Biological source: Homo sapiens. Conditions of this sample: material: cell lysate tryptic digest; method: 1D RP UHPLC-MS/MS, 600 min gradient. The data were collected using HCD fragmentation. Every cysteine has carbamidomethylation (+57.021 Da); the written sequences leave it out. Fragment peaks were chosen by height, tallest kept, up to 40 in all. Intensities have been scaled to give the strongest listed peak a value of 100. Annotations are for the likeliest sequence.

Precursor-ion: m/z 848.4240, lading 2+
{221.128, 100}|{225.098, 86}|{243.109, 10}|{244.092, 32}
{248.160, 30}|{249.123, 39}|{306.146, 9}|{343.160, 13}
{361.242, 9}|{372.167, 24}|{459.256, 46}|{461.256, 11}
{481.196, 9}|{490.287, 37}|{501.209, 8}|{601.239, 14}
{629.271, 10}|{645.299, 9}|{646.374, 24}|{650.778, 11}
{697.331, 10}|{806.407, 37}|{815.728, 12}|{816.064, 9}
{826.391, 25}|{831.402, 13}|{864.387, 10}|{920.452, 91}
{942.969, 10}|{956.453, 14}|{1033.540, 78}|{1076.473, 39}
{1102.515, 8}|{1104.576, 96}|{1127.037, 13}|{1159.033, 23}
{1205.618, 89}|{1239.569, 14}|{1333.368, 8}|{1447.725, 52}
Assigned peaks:
a2: 221.128
int GGQ: 243.109
y2: 248.160
b2: 249.123
b3: 306.146
y3: 361.242
y4: 490.287
b7-H2O: 645.299
y6: 646.374
y7: 806.407
y8: 920.452
y9: 1033.540
y10: 1104.576
y11: 1205.618
y14: 1447.725
Candidate: TFGGQTALNCGVELTK
Confidence: near certain, 99%
Runners-up: nothing close
Calculated monoisotopic mass: 1694.8298 Da
Species: Homo sapiens
Residues whose order the peaks leave open: T1-F2, G4-Q5, G11-V12, T15-K16